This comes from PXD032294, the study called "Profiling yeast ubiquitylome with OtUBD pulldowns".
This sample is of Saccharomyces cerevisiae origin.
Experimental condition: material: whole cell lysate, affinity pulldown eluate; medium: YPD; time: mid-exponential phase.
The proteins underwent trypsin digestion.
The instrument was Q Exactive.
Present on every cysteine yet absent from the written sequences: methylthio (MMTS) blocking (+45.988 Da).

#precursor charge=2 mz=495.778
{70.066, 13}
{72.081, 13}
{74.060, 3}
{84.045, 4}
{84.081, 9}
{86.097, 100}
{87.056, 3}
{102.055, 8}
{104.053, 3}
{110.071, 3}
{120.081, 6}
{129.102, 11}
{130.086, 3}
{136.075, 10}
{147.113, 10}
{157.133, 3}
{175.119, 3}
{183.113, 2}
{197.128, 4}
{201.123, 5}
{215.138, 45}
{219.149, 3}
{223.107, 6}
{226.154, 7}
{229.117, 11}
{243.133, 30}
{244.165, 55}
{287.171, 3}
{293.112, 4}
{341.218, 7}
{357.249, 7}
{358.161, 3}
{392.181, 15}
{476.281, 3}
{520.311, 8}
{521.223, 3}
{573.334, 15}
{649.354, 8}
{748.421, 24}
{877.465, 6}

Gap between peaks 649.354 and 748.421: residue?
The gap amounts to 99.067; the matching residue is valine (V) at residue mass 99.068.

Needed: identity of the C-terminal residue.
Lysine (K).

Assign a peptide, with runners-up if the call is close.
LEVEYLPK (99%)

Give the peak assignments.
86.097	immonium L/I
244.165	y(2)
215.138	a(2)
243.133	b(2)
748.421	y(6)
392.181	internal VEY
72.081	immonium V
70.066	immonium P
129.102	y(1)-H2O
229.117	internal EV
136.075	immonium Y
147.113	y(1)
84.081	immonium K-NH3
102.055	immonium E
649.354	y(5)
520.311	y(4)
357.249	y(3)
226.154	y(2)-H2O
877.465	y(7)
201.123	internal EV-CO
293.112	internal EY
84.045	immonium E-H2O
130.086	y(1)-NH3
358.161	internal EVE
521.223	internal EVEY

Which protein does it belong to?
Cytosolic neutral trehalase (NTH1, P32356), residues 250 to 257 (other genes whose proteins hold it: 1).

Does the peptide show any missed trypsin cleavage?
There are none.

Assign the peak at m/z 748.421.
Peak m/z 748.421 -> y(6): the last 6 residues (VEYLPK), charge 1+.